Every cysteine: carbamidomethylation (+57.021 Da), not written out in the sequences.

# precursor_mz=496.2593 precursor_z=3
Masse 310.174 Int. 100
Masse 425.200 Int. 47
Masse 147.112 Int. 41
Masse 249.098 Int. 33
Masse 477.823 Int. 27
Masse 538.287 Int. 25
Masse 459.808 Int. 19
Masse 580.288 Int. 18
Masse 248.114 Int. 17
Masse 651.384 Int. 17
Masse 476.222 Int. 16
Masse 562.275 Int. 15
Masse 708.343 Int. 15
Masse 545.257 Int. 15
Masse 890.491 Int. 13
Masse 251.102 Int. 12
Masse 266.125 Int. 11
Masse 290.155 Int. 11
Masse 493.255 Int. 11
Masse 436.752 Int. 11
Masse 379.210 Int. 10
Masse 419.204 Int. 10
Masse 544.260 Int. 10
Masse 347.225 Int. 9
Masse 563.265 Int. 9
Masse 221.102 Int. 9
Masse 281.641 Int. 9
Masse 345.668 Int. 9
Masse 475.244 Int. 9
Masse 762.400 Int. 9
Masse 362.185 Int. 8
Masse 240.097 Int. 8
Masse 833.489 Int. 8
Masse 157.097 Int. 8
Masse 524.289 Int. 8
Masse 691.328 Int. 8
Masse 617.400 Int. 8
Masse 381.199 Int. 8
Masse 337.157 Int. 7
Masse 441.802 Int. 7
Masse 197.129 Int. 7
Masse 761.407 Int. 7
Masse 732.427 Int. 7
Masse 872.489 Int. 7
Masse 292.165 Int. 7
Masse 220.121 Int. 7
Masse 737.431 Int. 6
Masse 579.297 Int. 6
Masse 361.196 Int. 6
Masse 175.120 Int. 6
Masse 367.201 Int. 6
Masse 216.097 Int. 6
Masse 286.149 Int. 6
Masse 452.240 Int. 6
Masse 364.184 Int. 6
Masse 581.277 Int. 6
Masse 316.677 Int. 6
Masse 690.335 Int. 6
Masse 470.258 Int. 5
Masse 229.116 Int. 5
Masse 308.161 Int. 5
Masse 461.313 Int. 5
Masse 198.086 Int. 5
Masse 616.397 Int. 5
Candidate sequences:
  QHLGGSQQLLN(+0.98)YK [high]
Modified residues: deamidation on N11
Elemental formula: C65H103N19O21
Calculated mass: 1485.7576 Da
Share of listed intensity explained: 61%
Bond coverage: 10 of 12
Source protein: Semenogelin-2 (SEMG2, Q02383)
Species: Homo sapiens
Observed mass: 1485.756 Da
Order taken from the database: Q1-H2
Peak annotations: 147.112 -> y1; 310.174 -> y2; 425.200 -> y3; 538.287 -> y4; 651.384 -> y5; 266.125 -> b2; 379.210 -> b3; 493.255 -> b5; 580.288 -> b6; 708.343 -> b7; 475.244 -> b9++; 292.165 -> y2-H2O; 762.400 -> y6-NH3; 248.114 -> b2-H2O; 249.098 -> b2-NH3; 361.196 -> b3-H2O; 362.185 -> b3-NH3; 419.204 -> b4-NH3; 476.222 -> b5-NH3; 562.275 -> b6-H2O; 563.265 -> b6-NH3; 281.641 -> b6-H2O++; 690.335 -> b7-H2O; 691.328 -> b7-NH3; 345.668 -> b7-H2O++; 198.086 -> int SQ-H2O; 216.097 -> int SQ; 470.258 -> int QLLN(+0.98)

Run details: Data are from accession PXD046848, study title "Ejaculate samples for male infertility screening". The sample was prepared from Homo sapiens. Sample conditions: material: seminal plasma; clinical group: healthy normozoospermic fertile. Peptides were produced with trypsin as the protease. MS instrument: Q Exactive HF.